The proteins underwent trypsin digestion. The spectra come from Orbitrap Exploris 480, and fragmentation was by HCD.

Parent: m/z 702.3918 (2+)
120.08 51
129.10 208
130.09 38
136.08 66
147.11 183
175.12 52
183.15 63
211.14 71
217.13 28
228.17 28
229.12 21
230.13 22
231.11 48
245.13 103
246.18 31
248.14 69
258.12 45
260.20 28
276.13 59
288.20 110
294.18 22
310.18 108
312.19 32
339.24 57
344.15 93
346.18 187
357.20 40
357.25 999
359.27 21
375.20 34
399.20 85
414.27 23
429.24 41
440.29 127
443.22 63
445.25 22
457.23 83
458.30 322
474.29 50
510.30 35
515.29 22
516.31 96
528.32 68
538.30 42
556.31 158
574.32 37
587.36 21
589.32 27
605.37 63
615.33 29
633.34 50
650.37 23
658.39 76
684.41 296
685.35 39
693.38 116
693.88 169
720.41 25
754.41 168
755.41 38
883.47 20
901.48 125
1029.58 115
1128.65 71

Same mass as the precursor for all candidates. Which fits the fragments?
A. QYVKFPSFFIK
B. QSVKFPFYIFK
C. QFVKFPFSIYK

C, i.e. QFVKFPFSIYK.

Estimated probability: 99%
Identified fragments: y1 at 147.11; y2 at 310.18; y6 at 754.41; y7 at 901.48; y8 at 1029.58; y8^2 at 515.29; y9 at 1128.65; b2 at 276.13; b3 at 375.20; b5 at 650.37; y1-H2O at 129.10; y1-NH3 at 130.09; y7-H2O at 883.47; y9-NH3^2 at 556.31; b2-H2O at 258.12; b5-NH3 at 633.34; a2 at 248.14; precursor-H2O^2 at 693.38; precursor-NH3^2 at 693.88; int PFSI at 445.25; immonium F at 120.08; immonium Y at 136.08